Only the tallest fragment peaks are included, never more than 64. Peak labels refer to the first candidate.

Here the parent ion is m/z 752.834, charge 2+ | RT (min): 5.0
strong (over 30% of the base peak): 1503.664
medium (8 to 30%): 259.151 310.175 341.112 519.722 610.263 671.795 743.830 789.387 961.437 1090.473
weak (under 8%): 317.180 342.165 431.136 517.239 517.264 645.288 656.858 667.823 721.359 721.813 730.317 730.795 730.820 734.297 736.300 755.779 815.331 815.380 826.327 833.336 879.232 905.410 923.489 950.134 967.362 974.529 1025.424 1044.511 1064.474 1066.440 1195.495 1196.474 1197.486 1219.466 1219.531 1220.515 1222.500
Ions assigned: y2 (310.18) | y10++ (610.26) | prec-H2O++ (743.83) | y6 (789.39) | y8 (961.44) | b8 (967.36) | b9 (1066.44) | y9 (1090.47) | b10 (1195.50) | y10 (1219.53)
Rank 1: [Carbamidomethyl]-DIEEGDHNVEYK [0.60] / D[Carbamidomethyl]IEEGDHNVEYK [0.10]

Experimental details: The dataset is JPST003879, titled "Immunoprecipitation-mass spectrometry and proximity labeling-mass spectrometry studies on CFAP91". Taxon: Mus musculus. The study asks which proteins interact with or lie close to the radial spoke 3 protein CFAP91 in mouse testis and sperm. Testis lysates from wild-type mice and from Cfap91 knockout mice rescued with a CFAP91-BioID2-3xFLAG transgene were immunoprecipitated with anti-FLAG. Sperm from the same genotypes were biotin-labelled and streptavidin pull-downs were analysed by LC-MS/MS. Experimental condition: method: nanoLC-MS/MS, timsTOF Pro. Peptides were generated by digestion with trypsin.